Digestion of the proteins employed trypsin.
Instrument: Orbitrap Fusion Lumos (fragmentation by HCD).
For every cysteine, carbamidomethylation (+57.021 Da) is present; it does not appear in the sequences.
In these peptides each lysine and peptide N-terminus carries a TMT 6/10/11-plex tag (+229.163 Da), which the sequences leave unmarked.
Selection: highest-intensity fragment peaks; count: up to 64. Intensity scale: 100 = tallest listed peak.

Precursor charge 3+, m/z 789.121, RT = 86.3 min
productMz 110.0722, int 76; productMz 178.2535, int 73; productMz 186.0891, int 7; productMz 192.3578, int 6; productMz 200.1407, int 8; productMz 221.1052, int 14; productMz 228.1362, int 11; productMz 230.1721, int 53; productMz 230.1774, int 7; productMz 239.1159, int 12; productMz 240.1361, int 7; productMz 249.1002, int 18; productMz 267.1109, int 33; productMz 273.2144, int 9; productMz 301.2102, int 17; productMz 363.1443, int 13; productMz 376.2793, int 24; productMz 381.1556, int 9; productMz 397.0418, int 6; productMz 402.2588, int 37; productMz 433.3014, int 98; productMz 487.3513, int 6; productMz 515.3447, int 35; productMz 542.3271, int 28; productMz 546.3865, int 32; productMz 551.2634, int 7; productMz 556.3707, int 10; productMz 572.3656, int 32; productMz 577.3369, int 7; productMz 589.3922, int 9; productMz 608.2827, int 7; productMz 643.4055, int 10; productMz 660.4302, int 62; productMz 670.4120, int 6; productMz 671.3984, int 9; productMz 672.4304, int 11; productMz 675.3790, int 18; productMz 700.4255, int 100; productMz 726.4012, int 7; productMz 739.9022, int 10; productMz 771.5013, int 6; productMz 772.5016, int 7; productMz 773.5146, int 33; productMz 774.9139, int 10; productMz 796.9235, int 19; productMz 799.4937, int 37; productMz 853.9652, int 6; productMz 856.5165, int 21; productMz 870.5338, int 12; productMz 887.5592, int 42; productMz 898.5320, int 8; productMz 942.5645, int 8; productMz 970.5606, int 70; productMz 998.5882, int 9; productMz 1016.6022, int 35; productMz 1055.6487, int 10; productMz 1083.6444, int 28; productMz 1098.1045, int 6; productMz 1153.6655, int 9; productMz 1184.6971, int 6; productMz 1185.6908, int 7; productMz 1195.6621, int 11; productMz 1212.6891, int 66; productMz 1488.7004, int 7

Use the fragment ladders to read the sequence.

Precursor: m/z 789.121; charge: 3+; neutral mass: 2364.341 Da.

y ladder from the C-terminus, baseline water + proton = 19.018:
y1 376.2793: +357.2615 = K(+229.16)
y2 433.3014: +57.0221 = G
y3 546.3865: +113.0851 = L/I
y4 660.4302: +114.0437 = N
y5 773.5146: +113.0844 = L/I
y6 887.5592: +114.0446 = N
y7 1016.6022: +129.0430 = E
y8 1153.6655: +137.0633 = H
Beyond the last y ion, up to the whole peptide (MH+): 1211.68 = a stretch of undetermined residues

b ions: N-terminus first, starting mass one proton (1.007):
b1 301.2102: +300.2029 = A with the terminal +229.16
b2 402.2588: +101.0486 = T
b3 515.3447: +113.0859 = L/I
b4 572.3656: +57.0209 = G
b5 700.4255: +128.0599 = Q
b6 799.4937: +99.0682 = V
b7 856.5165: +57.0228 = G
b8 970.5606: +114.0441 = N
b9 1083.6444: +113.0838 = L/I
b10 1212.6891: +129.0447 = E

Sequence matched: ATIGQVGNLEHENINIGK (theoretical mass 2364.317 Da). These steps cannot tell L from I.

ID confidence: 99%
Peak annotations: 110.0722: H immonium; 186.0891: GQ internal; 200.1407: QV-CO internal; 228.1362: QV internal; 230.1721: whole tag; 239.1159: EH-CO internal; 249.1002: EH-H2O internal; 267.1109: EH internal; 273.2144: a1; 301.2102: b1; 363.1443: HEN-H2O internal; 376.2793: y1; 381.1556: HEN internal; 402.2588: b2; 433.3014: y2; 487.3513: a3; 515.3447: b3; 546.3865: y3; 572.3656: b4; 577.3369: y8++; 643.4055: y4-NH3; 660.4302: y4; 672.4304: a5; 675.3790: b11++; 700.4255: b5; 739.9022: b12++; 771.5013: a6; 773.5146: y5; 796.9235: b13++; 799.4937: b6; 856.5165: b7; 870.5338: y6-NH3; 887.5592: y6; 942.5645: a8; 970.5606: b8; 998.5882: y7-H2O; 1016.6022: y7; 1055.6487: a9; 1083.6444: b9; 1153.6655: y8; 1184.6971: a10; 1185.6908: a10 isotope; 1195.6621: b10-NH3; 1212.6891: b10